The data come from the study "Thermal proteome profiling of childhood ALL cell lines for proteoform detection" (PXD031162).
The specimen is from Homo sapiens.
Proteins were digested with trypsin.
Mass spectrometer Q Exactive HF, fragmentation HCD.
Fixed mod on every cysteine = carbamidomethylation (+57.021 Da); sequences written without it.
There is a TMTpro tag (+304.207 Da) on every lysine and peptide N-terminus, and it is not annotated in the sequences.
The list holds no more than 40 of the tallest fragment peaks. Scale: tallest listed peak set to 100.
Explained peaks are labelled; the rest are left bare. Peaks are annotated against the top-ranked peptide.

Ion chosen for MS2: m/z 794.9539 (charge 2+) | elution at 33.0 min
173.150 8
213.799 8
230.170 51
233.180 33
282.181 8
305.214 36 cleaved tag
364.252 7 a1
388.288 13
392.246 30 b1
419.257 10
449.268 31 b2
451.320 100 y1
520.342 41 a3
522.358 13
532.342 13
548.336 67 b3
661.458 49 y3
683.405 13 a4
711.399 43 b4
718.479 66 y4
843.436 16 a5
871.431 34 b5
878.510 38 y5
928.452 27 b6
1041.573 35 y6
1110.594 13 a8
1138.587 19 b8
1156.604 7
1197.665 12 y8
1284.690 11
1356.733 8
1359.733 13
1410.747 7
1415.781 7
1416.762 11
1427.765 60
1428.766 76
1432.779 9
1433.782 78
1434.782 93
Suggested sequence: SGVYCGPLK
Confidence in the match: 99%
Modifications: only the fixed ones
Monoisotopic mass: 1587.8940 Da
Explained intensity: 56%
Backbone bonds with an ion: 7 of 8
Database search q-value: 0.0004
Residues whose order the peaks leave open: P7-L8